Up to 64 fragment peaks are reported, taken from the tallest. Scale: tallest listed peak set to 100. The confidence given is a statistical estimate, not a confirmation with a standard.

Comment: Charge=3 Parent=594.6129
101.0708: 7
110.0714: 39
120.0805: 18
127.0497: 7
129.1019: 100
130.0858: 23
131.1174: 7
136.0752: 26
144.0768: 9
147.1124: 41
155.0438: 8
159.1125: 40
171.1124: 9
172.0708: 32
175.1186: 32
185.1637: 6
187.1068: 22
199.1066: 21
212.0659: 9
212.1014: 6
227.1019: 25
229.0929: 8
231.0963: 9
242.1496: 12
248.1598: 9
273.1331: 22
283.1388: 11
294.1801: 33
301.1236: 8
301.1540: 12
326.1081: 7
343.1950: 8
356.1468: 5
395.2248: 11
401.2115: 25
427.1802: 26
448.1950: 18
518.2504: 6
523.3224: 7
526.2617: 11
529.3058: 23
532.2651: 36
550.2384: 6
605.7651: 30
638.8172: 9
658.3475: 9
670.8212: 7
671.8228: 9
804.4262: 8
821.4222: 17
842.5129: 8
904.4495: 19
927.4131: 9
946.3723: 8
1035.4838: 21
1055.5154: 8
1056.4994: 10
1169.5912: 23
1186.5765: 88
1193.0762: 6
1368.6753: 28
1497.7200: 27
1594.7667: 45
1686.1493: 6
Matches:
1. NGGNVLQMM(+15.99)YEKPER - about even, 50%
2. NGGNVLQM(+15.99)MYEKPER - about even, 50%
Observed mass: 1780.817 Da
Peaks accounted for for the leading candidate: 175.1186 -> y1, 401.2115 -> y3, 529.3058 -> y4, 658.3475 -> y5, 821.4222 -> y6, 550.2384 -> y8^2, 670.8212 -> y10^2, 172.0708 -> b2, 229.0929 -> b3, 904.4495 -> y7-CH4SO, 1035.4838 -> y8-CH4SO, 518.2504 -> y8-CH4SO^2, 605.7651 -> y9-NH3^2, 638.8172 -> y10-CH4SO^2, 155.0438 -> b2-NH3, 212.0659 -> b3-NH3, 326.1081 -> b4-NH3, 144.0768 -> a2, 101.0708 -> Imm-Q, 136.0752 -> Imm-Y

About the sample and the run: The biological source of the sample is Homo sapiens. Sample details: strain: peripheral blood mononuclear cells; material: whole cell lysate; extract: affinity pull-down on immobilised UNC0965 (biotinylated UNC0638). Digestion: trypsin. Which instrument? Q Exactive. Fragments with a clear isotope pattern were recalculated as singly charged ions.